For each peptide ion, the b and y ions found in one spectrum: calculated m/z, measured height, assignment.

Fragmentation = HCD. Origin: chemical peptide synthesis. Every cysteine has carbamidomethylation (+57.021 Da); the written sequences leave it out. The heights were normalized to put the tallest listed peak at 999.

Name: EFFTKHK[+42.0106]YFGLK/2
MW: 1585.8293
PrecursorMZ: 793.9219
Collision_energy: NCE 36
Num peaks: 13
147.113 999 y1
260.197 270 y2
277.118 729 b2
317.218 410 y3
464.287 420 y4
467.761 90 y7 2+
627.350 440 y5
655.866 90 y10 2+
729.401 100 y11 2+
797.456 490 y6
934.515 829 y7
1062.609 100 y8
1163.657 310 y9

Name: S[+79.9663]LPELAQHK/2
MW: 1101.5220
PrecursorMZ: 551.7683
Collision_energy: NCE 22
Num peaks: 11
147.113 20 y1
281.090 40 b2
284.172 20 y2
411.727 999 y7 2+
412.230 370 y3
468.269 60 y8 2+
483.267 60 y4
596.352 40 y5
725.394 50 y6
822.447 280 y7
956.424 10 b8

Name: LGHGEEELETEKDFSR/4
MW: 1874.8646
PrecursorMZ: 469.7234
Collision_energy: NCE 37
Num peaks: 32
154.589 10 b3 2+
171.113 10 b2
175.119 210 y1
247.622 30 b5 2+
262.151 220 y2
308.172 200 b3
312.143 40 b6 2+
326.674 180 y5 2+
365.193 100 b4
376.664 40 b7 2+
391.196 100 y6 2+
409.219 839 y3
433.206 40 b8 2+
441.719 350 y7 2+
494.236 240 b5
497.727 240 b9 2+
506.241 240 y8 2+
524.246 999 y4
562.783 120 y9 2+
569.260 20 y14 3+
588.267 20 y15 3+
623.278 270 b6
627.304 20 y10 2+
652.341 649 y5
752.321 320 b7
781.384 320 y6
784.857 20 y13 2+
865.405 60 b8
882.432 320 y7
994.448 30 b9
1011.474 110 y8
1124.558 20 y9

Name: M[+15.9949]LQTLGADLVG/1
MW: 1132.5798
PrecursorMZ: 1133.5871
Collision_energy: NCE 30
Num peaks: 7
261.127 480 b2
389.185 999 b3
490.233 649 b4
603.317 210 b5
660.339 190 b6
846.403 210 b8
959.487 100 b9